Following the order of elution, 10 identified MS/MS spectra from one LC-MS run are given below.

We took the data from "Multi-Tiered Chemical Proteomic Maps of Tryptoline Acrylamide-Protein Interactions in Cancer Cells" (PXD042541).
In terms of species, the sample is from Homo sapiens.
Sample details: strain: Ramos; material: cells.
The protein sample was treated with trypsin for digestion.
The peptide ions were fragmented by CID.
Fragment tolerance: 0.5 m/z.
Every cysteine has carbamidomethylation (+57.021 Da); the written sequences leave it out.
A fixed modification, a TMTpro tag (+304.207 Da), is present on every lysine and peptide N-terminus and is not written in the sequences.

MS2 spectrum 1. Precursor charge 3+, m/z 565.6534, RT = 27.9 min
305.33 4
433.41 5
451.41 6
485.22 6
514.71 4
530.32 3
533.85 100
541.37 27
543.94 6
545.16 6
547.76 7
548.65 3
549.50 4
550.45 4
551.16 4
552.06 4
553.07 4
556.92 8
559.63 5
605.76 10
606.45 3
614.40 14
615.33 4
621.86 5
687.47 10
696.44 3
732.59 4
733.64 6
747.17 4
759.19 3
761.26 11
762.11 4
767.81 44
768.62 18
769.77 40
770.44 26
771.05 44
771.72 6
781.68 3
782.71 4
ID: QKTDEYFR, 0.90
Modified residues: only the fixed ones
Calculated mass: 1693.9285 Da
Fragment ions: y3 +YFR = 485.22 | y4 +E = 614.40 | b4^2+ = 541.37 | b5^2+ +E = 605.76 | b6^2+ +Y = 687.47 | b7^2+ +F = 761.26 | y4 isotope = 615.33

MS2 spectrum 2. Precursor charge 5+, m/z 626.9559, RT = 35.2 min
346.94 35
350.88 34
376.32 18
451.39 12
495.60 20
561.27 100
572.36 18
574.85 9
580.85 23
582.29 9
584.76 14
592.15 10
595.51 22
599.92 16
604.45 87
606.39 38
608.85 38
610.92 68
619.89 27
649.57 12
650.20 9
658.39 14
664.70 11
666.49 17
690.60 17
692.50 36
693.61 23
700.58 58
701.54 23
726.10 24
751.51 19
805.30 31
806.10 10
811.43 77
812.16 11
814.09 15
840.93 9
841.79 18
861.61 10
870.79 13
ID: APVQPQQSPAAAPGGTDEKPSGK, 0.90
Modified residues: only the fixed ones
Calculated mass: 3129.7240 Da
Fragment ions: y1 +K = 451.39 | y3 +SG = 595.51 | y4 +P = 692.50 | y4^2+ = 346.94 | y11^2+ = 840.93 | y11^3+ = 561.27 | y15^3+ = 664.70 | y19^3+ = 811.43 | b1 +A = 376.32 | b3 +PV = 572.36 | b4 +Q = 700.58 | b11^2+ = 690.60 | b12^2+ +A = 726.10 | b4 isotope = 701.54

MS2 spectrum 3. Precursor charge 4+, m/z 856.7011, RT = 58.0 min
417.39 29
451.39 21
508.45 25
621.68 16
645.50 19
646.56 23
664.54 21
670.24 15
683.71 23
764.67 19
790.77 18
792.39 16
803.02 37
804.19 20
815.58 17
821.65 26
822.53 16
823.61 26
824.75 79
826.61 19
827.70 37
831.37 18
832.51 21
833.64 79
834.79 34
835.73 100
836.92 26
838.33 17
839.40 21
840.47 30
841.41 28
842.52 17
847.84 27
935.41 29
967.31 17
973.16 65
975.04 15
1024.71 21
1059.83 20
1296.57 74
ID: SIAACHNVGLLAHDGQVNEDGQPDLGK, 0.99
Modified residues: only the fixed ones
Calculated mass: 3422.7498 Da
Fragment ions: y1 +K = 451.39 | y2 +G = 508.45 | y3 +L = 621.68 | y5 +PD = 833.64 | y5^2+ = 417.39 | y13^2+ = 831.37 | y21^3+ = 827.70 | b10^2+ = 664.54 | b13^2+ +LAH = 824.75 | b16^2+ +DGQ = 975.04 | b17^2+ +V = 1024.71 | b17^3+ = 683.71 | b19^3+ +NE = 764.67 | b22^2+ +DGQ = 1296.57 | b24^3+ +PD = 935.41 | b25^3+ +L = 973.16 | y5-H2O = 815.58 | y5 isotope = 834.79

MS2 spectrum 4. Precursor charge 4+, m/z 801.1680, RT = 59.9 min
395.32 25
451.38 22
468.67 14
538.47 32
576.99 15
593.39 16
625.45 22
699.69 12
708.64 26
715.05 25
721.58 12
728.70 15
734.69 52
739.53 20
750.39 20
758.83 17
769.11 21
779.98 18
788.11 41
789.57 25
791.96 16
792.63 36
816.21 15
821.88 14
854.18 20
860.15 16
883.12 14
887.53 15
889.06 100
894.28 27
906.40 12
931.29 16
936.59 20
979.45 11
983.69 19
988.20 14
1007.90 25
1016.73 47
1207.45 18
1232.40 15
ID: CQPVFSFGNSEQTKDENSSK, 0.99
Modified residues: only the fixed ones
Calculated mass: 3200.6230 Da
Fragment ions: y1 +K = 451.38 | y2 +S = 538.47 | y3 +S = 625.45 | y4 +N = 739.53 | y6 +DE = 983.69 | y7^2+ +K = 708.64 | y10^2+ +EQT = 887.53 | y11^2+ +S = 931.29 | y12^2+ +N = 988.20 | y13^2+ +G = 1016.73 | y16^2+ +FSF = 1207.45 | b2 +CQ = 593.39 | b4 +PV = 789.57 | b5 +F = 936.59 | b10^2+ = 715.05 | b13^2+ +EQT = 894.28 | b16^2+ +KDE = 1232.40

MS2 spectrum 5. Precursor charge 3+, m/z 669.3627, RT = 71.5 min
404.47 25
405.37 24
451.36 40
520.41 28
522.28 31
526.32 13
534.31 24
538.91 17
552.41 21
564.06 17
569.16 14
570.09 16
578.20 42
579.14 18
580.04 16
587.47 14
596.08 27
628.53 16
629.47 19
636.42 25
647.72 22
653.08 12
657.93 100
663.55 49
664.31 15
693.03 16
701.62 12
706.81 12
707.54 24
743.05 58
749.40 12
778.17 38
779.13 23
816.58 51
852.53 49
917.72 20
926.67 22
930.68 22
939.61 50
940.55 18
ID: LGLLDNHSSEFNVTR, 0.90
Modified residues: only the fixed ones
Calculated mass: 2005.0553 Da
Fragment ions: y5 = 636.42 | y7 +SE = 852.53 | y8 +S = 939.61 | y9^2+ +H = 538.91 | y10^2+ +N = 596.08 | b4 = 701.62 | b6 +DN = 930.68 | b7^2+ +H = 534.31 | b8^2+ +S = 578.20 | b5 or b12^2+ = 816.58 | p-H2O^3+ = 663.55 | y8 isotope = 940.55

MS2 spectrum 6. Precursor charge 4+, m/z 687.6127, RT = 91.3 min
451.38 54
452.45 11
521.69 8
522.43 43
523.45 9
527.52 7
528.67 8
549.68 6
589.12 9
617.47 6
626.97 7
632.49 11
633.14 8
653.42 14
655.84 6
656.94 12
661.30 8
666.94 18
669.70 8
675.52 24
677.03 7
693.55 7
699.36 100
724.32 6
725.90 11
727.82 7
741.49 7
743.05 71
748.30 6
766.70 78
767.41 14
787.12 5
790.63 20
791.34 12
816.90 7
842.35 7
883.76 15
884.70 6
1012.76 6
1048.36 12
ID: FSYNDSKEWEEAMAK, 0.99
Modified residues: only the fixed ones
Calculated mass: 2746.4094 Da
Fragment ions: y1 +K = 451.38 | y2 +A = 522.43 | y3 +M = 653.42 | y4 +A = 724.32 | b7^2+ = 725.90 | b8^2+ +E = 790.63 | b9^2+ +W = 883.76 | b11^2+ +EE = 1012.76 | b12^2+ +A = 1048.36 | y2 isotope = 523.45

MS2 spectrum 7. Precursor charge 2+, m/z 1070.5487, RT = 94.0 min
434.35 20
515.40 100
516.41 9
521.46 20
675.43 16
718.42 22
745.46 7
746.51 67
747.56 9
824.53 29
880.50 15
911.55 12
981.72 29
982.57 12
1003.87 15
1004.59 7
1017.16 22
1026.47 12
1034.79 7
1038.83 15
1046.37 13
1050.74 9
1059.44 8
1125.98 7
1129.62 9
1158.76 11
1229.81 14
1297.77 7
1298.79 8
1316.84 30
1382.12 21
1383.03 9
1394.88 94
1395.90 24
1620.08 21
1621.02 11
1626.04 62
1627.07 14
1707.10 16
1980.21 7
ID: ESPGAPPAFASPPDPWGR, 0.99
Modified residues: only the fixed ones
Calculated mass: 2139.0710 Da
Fragment ions: y4 = 515.40 | y7 +PPD = 824.53 | y8 +S = 911.55 | y9 +A = 982.57 | y10 +F = 1129.62 | y12 +PA = 1297.77 | y13 +P = 1394.88 | y16 +PGA = 1620.08 | y17 +S = 1707.10 | b1 +E = 434.35 | b2 +S = 521.46 | b4 +PG = 675.43 | b5 +A = 746.51 | b9 = 1158.76 | b10 +A = 1229.81 | b11 +S = 1316.84 | b14 +PPD = 1626.04 | b11-H2O = 1298.79 | a5 = 718.42 | y4 isotope = 516.41 | b5 isotope = 747.56 | y16 isotope = 1621.02 | b14 isotope = 1627.07

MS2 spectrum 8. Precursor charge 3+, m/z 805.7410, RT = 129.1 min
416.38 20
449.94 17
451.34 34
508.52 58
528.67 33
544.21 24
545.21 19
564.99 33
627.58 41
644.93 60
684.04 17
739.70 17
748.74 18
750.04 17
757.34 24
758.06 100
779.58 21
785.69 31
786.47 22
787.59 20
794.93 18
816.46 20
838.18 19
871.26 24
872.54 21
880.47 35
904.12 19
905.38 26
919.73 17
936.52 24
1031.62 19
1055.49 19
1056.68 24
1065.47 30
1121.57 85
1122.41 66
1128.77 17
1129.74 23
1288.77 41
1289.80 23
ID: FCESNIESLNMELQQLR, 0.90
Modified residues: only the fixed ones
Calculated mass: 2414.1895 Da
Fragment ions: y3 +QLR = 416.38 | y4 +Q = 544.21 | y8 = 1031.62 | y14^2+ = 838.18 | b6 = 1055.49 | b10^2+ = 750.04 | b13^2+ +MEL = 936.52 | b8-H2O^2+ = 627.58 | b9-H2O^2+ = 684.04

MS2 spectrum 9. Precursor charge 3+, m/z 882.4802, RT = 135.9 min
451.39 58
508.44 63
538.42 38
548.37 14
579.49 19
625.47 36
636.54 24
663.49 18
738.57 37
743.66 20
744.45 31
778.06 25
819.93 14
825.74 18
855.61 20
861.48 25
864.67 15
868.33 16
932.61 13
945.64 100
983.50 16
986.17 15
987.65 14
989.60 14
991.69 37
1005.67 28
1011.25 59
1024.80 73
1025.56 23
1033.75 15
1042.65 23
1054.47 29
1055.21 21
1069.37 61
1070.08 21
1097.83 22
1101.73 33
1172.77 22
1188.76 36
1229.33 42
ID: ENPEDVLSPTSVATYLSSK, 0.90
Modified residues: only the fixed ones
Calculated mass: 2644.4093 Da
Fragment ions: y1 +K = 451.39 | y2 +S = 538.42 | y3 +S = 625.47 | y4 +L = 738.57 | y8 = 1172.77 | b2 +EN = 548.37 | b7 = 1101.73 | b8 +S = 1188.76 | b16^2+ = 1011.25 | b17^2+ +S = 1054.47 | b12-H2O^2+ = 778.06 | b15-H2O^2+ = 945.64 | a5 = 861.48

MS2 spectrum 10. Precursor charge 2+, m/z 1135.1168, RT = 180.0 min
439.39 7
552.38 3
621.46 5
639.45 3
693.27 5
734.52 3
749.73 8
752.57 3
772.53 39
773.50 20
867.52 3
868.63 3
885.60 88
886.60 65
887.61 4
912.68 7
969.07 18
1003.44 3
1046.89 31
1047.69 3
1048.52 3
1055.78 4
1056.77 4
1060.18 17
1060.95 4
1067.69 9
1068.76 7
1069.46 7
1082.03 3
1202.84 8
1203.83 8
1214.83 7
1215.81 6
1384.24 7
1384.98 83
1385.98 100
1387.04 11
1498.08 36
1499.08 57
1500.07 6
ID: SSTDTASIFGIIPDIISLD, 0.90
Modified residues: only the fixed ones
Calculated mass: 2268.2061 Da
Fragment ions: y7 = 772.53 | y8 +I = 885.60 | y10 +GI = 1055.78 | y11 +F = 1202.84 | b8 = 1067.69 | b9 +F = 1214.83 | b11 +GI = 1384.98 | b12 +I = 1498.08 | a3 = 552.38 | y7 isotope = 773.50 | b8 isotope = 1068.76 | b9 isotope = 1215.81